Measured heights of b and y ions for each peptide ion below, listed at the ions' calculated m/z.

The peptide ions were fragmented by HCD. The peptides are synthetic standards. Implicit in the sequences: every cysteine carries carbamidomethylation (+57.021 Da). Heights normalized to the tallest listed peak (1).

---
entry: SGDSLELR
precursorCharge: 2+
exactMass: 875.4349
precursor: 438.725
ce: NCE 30
mz: [145.061, 175.119, 260.088, 288.203, 347.120, 417.246, 530.330, 617.362, 732.389, 789.410]
y: [0.68, 0.32, 0.42, 0.46, 0.12, 0.62, 0.57, 1.00, 0.79, 0.45]
ion: ["b2", "y1", "b3", "y2", "b4", "y3", "y4", "y5", "y6", "y7"]

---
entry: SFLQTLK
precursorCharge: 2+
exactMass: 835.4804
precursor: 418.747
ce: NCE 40
mz: [147.113, 235.108, 260.197, 361.245, 489.303, 602.387]
y: [1.00, 0.19, 0.27, 0.36, 0.16, 0.36]
ion: ["y1", "b2", "y2", "y3", "y4", "y5"]

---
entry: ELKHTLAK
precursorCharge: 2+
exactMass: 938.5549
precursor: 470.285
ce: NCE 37
mz: [147.113, 218.150, 331.234, 432.282, 569.341, 697.436]
y: [0.98, 0.93, 0.20, 0.29, 1.00, 0.57]
ion: ["y1", "y2", "y3", "y4", "y5", "y6"]

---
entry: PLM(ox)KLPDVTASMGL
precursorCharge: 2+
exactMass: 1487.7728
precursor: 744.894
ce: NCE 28
mz: [132.102, 189.123, 211.144, 320.164, 358.180, 407.196, 455.757, 478.233, 486.274, 506.281, 541.799, 579.281, 585.315, 599.359, 811.438, 890.429, 910.507, 1082.591, 1131.608, 1169.623]
y: [0.21, 1.00, 0.62, 0.86, 0.59, 0.30, 0.09, 0.15, 0.61, 0.18, 0.42, 0.27, 0.45, 0.94, 0.17, 0.27, 0.32, 0.17, 0.10, 0.13]
ion: ["y1", "y2", "b2", "y3", "b3", "y4", "b8^2", "y5", "b4", "b9^2", "b10^2", "y6", "b11^2", "b5", "b7", "y9", "b8", "b10", "y11", "b11"]